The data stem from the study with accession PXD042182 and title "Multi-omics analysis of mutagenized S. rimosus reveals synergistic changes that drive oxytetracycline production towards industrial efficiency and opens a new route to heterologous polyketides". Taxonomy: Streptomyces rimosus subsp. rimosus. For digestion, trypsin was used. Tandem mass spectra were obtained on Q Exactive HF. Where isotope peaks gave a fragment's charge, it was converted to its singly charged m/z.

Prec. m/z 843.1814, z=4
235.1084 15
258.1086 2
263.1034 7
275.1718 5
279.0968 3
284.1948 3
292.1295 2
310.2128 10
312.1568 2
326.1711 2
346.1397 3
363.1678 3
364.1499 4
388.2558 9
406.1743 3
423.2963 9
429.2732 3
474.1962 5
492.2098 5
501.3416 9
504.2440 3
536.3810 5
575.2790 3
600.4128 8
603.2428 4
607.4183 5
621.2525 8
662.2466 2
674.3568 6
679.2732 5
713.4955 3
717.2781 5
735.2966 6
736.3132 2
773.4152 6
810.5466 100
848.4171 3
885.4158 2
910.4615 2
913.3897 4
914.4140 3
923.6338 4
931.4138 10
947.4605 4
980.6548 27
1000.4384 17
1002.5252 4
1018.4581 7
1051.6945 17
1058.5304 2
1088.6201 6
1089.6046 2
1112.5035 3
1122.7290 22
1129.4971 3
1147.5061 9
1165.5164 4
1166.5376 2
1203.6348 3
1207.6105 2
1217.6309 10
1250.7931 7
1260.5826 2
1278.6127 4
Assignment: DFTQEGGPVSFIYDASQNYQAAGIPLVILAGK 99%
Mods: none | Molecular formula: C154H233N37O48 | Calculated monoisotopic mass: 3368.6929 Da | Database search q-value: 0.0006 | Protein: Aconitate hydratase (acnA, A0ABY3YWV9) | Precursor neutral mass: 3368.696 Da | Order not fixed by the main ion series: D1-F2, P8-V9, Y13-Y19, A30-K32
Ions assigned:
235.11 a2
258.11 internal QE
263.10 b2
275.17 y3
279.10 internal YD
292.13 internal YQ
310.21 internal PLV
346.14 b3-H2O
363.17 internal YQA
364.15 b3
388.26 y4
406.17 internal QNY
423.30 internal IPLV
474.20 b4-H2O
492.21 b4
501.34 y5
536.38 internal PLVIL
600.41 y6
603.24 b5-H2O
607.42 internal PLVILA
621.25 b5
713.50 y7
717.28 b7-H2O
735.30 b7
810.55 y8
923.63 y9
931.41 b9
980.65 y10
1000.44 b10-H2O
1018.46 b10
1051.69 y11
1122.73 y12
1147.51 b11-H2O
1165.52 b11
1250.79 y13
1260.58 b12-H2O
1278.61 b12